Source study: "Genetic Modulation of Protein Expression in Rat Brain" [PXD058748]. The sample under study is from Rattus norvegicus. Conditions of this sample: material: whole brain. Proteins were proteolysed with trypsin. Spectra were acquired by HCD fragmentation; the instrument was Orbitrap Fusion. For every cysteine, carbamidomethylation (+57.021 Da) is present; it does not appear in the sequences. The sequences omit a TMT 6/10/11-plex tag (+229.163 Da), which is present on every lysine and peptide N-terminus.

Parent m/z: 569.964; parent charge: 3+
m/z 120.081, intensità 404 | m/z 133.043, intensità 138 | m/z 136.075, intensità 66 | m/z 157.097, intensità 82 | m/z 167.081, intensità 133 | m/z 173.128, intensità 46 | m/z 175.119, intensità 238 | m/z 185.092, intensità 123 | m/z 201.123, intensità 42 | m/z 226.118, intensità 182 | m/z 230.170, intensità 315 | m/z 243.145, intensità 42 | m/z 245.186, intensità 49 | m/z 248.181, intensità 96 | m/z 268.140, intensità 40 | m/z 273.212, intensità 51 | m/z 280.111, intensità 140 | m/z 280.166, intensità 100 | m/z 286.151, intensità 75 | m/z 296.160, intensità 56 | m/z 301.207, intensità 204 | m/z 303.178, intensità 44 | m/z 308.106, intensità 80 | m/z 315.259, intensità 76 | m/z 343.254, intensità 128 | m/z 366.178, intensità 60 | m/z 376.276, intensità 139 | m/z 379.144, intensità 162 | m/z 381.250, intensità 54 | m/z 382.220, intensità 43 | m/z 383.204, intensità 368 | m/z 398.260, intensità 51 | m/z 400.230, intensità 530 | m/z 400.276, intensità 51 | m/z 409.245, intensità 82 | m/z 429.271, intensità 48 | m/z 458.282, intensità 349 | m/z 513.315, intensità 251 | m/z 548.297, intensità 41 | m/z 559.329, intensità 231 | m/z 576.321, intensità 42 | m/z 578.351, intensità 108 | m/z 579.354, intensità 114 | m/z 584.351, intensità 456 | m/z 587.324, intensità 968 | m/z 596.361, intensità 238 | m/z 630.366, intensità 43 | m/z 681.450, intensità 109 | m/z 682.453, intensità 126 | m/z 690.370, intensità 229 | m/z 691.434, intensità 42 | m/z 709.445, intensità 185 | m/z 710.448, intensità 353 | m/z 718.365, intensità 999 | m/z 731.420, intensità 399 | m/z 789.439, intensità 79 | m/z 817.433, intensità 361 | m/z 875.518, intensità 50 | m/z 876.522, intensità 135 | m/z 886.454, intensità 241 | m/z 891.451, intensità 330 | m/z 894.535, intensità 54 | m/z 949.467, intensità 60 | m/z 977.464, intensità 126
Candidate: IDEMVCFALPQR - 0.99
Mods: only the fixed ones
Chemical formula: C72[13C]4H123N18[15N]O21S2
Monoisotopic mass: 1706.8687 Da
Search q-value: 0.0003
Protein's organism: Rattus norvegicus
Measured neutral mass: 1706.870 Da
Residues the ladder does not order: none
Annotation:
m/z 120.081, intensità 404 = F immonium | m/z 133.043, intensità 138 = C(cam) immonium | m/z 136.075, intensità 66 = none | m/z 157.097, intensità 82 = none | m/z 167.081, intensità 133 = none | m/z 173.128, intensità 46 = none | m/z 175.119, intensità 238 = y1 | m/z 185.092, intensità 123 = none | m/z 201.123, intensità 42 = none | m/z 226.118, intensità 182 = int. PQ | m/z 230.170, intensità 315 = intact tag | m/z 243.145, intensità 42 = none | m/z 245.186, intensità 49 = none | m/z 248.181, intensità 96 = none | m/z 268.140, intensità 40 = none | m/z 273.212, intensità 51 = none | m/z 280.111, intensità 140 = int. CF-CO | m/z 280.166, intensità 100 = none | m/z 286.151, intensità 75 = y2-NH3 | m/z 296.160, intensità 56 = none | m/z 301.207, intensità 204 = none | m/z 303.178, intensità 44 = y2 | m/z 308.106, intensità 80 = int. CF | m/z 315.259, intensità 76 = a1 | m/z 343.254, intensità 128 = b1 | m/z 366.178, intensità 60 = none | m/z 376.276, intensità 139 = none | m/z 379.144, intensità 162 = int. CFA | m/z 381.250, intensità 54 = none | m/z 382.220, intensità 43 = y3-H2O | m/z 383.204, intensità 368 = y3-NH3 | m/z 398.260, intensità 51 = none | m/z 400.230, intensità 530 = y3 | m/z 400.276, intensità 51 = none | m/z 409.245, intensità 82 = none | m/z 429.271, intensità 48 = none | m/z 458.282, intensità 349 = b2 | m/z 513.315, intensità 251 = y4 | m/z 548.297, intensità 41 = none | m/z 559.329, intensità 231 = a3 | m/z 576.321, intensità 42 = none | m/z 578.351, intensità 108 = none | m/z 579.354, intensità 114 = none | m/z 584.351, intensità 456 = y5 | m/z 587.324, intensità 968 = b3 | m/z 596.361, intensità 238 = none | m/z 630.366, intensità 43 = none | m/z 681.450, intensità 109 = none | m/z 682.453, intensità 126 = none | m/z 690.370, intensità 229 = a4 | m/z 691.434, intensità 42 = none | m/z 709.445, intensità 185 = none | m/z 710.448, intensità 353 = none | m/z 718.365, intensità 999 = b4 | m/z 731.420, intensità 399 = y6 | m/z 789.439, intensità 79 = a5 | m/z 817.433, intensità 361 = b5 | m/z 875.518, intensità 50 = none | m/z 876.522, intensità 135 = none | m/z 886.454, intensità 241 = none | m/z 891.451, intensità 330 = y7 | m/z 894.535, intensità 54 = none | m/z 949.467, intensità 60 = a6 | m/z 977.464, intensità 126 = b6